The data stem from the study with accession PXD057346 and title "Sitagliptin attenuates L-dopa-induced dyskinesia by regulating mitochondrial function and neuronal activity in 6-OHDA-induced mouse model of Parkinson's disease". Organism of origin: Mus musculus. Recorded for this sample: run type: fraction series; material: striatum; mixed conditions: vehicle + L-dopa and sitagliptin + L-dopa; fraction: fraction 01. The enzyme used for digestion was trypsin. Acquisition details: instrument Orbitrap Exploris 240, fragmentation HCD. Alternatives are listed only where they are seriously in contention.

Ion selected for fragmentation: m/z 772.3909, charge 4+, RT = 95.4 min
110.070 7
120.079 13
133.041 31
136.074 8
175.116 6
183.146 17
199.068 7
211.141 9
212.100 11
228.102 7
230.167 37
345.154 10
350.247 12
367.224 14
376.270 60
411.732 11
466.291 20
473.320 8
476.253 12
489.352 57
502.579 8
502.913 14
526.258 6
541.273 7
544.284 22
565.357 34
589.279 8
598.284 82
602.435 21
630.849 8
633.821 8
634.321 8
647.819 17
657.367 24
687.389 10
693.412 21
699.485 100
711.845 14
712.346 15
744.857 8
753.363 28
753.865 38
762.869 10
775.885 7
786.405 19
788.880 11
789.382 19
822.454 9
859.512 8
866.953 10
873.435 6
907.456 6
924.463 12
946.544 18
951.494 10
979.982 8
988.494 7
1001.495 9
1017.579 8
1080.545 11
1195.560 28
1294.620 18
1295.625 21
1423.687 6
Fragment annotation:
376.270 y1+
489.352 y2+
602.435 y3+
699.485 y4+
350.247 y4++
859.512 y5+
946.544 y6+
1017.579 y7+
367.224 b1+
466.291 b2+
565.357 b3+
693.412 b4+
822.454 b5+
411.732 b5++
951.494 b6+
476.253 b6++
1080.545 b7+
1195.560 b8+
598.284 b8++
1294.620 b9+
647.819 b9++
711.845 b10++
589.279 b8-H2O++
753.363 b11-H2O++
788.880 b12-H2O++
183.146 PL-CO internal
211.141 PL internal
345.154 AC[+57.0215]L internal
110.070 immonium H
133.041 immonium C(cam)
230.167 whole tag
712.346 b10++ M+1
753.865 b11-H2O++ M+1
789.382 b12-H2O++ M+1
1295.625 b9+ M+1
Peptide call: [+229.1629]-HVVQEEEDVQTAMAC[+57.0215]LASC[+57.0215]PLLK[+229.1629]
Match confidence: 99%
Other candidates: none close
Modified residues: a TMT 6/10/11-plex tag on the N-terminus, carbamidomethylation on C15, carbamidomethylation on C19 and a TMT 6/10/11-plex tag on K23 | Chemical formula: C126[13C]8H222N32[15N]2O42S3 | Calculated monoisotopic mass: 3085.5652 Da | Precursor error: -9.9 ppm | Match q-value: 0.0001 | Protein: Vacuolar protein sorting-associated protein 18 homolog (Vps18, Q8R307) | Residues: 762-784 | Organism: Mus musculus | Precursor neutral mass: 3085.534 Da